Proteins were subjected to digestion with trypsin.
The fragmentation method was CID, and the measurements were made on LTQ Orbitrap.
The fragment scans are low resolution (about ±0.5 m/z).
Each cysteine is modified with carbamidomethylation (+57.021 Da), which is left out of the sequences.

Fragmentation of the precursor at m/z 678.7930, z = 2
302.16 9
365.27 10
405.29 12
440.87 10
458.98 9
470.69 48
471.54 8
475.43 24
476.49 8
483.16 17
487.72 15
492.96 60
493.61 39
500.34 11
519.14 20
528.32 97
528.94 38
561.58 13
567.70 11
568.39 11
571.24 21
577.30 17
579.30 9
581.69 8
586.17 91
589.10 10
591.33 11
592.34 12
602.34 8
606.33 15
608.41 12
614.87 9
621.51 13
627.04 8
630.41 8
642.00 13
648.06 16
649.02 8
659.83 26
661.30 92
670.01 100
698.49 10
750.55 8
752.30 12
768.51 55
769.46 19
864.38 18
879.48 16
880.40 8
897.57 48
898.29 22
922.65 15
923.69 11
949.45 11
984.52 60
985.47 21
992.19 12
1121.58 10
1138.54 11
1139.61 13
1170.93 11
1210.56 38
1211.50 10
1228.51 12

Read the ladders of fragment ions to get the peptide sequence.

The 2+ precursor at m/z 678.7930 corresponds to a neutral mass of 1355.571 Da.

From the C-terminus, the y series, with water plus one proton (19.018) as its origin:
y? 365.27: +346.25 = a gap that could be C(+57.02) + W
y? 608.41: +243.14 = a gap that could be D + K/Q, or E + N, or G + W, or R + S
y? 768.51: +160.10 = C(+57.02)
y? 897.57: +129.06 = E
y? 984.52: +86.95 = S
Beyond the last y ion, up to the whole peptide (MH+): 372.06 = perhaps W + W

Stepping through the b ions from the N-terminus, beginning from a proton (1.007):
b? 302.16: +301.15 = a gap that could be D + W
b? 864.38: +562.22 = a gap, not read here
b? 1139.61: +275.23 = a gap that could be C(+57.02) + D, or F + K/Q, or K/Q + M(+15.99)
b? 1210.56: +70.95 = A
Gap from the last b ion to MH+ - H2O: 128.01 = K/Q

The complement of y 984.52 lies 70.91 from b 302.16: A
The complement of y 608.41 lies 115.20 from b 864.38: D
The complement of y 365.27 lies 127.94 from b 864.38: K/Q
The complement of y 365.27 lies 147.29 from b 1139.61: F

That gives [301.15]ASECD(K/Q)FA(K/Q); these steps do not settle the rest.

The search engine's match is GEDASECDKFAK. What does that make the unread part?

301.15 = GED (calculated 301.091)
The peptide's calculated mass is 1355.566 Da.

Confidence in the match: 99%
Peak identities: b3 = 302.16, y3 = 365.27, y4-H2O = 475.43, y4-H2O isotope = 476.49, y8++ = 492.96, y9++ = 528.32, b6-H2O = 571.24, y10++ = 586.17, y5 = 608.41, prec-H2O++ = 670.01, y6-H2O = 750.55, y6 = 768.51, y6 isotope = 769.46, b8 = 864.38, y7-H2O = 879.48, y7-H2O isotope = 880.40, y7 = 897.57, y8 = 984.52, y8 isotope = 985.47, b10-H2O = 1121.58, b10 = 1139.61, b11 = 1210.56, b11 isotope = 1211.50